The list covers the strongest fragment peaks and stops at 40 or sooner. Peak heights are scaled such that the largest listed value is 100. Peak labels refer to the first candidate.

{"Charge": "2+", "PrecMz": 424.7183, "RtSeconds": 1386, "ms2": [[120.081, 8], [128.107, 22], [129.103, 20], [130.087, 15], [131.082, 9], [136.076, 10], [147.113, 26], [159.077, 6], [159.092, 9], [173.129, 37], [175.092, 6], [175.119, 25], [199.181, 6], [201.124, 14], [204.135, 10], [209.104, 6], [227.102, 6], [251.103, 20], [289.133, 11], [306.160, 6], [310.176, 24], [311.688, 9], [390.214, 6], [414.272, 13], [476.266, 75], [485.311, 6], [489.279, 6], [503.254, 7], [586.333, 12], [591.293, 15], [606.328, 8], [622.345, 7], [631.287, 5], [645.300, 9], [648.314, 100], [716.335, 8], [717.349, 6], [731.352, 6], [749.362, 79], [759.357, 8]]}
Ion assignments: 175.119: y1, 306.160: y2, 476.266: y4, 591.293: y5, 648.314: y6, 749.362: y7, 201.124: b2, 289.133: y2-NH3, 631.287: y6-NH3, 731.352: y7-H2O, 173.129: a2, 131.082: internal TG-CO, 159.077: internal TG
Ranking:
1) VTGDGLMR, very strong
Mods: none
Formula: C34H61N11O12S
Theoretical neutral mass: 847.4222 Da
Precursor mass error: -0.2 ppm
Cleavages seen: 6 of 7

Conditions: Taxonomy: Moorella thermoacetica ATCC 39073. Sample conditions: strain: ATCC 39073. Protein cleavage by trypsin. Spectra from Orbitrap Fusion Lumos, fragmentation method HCD.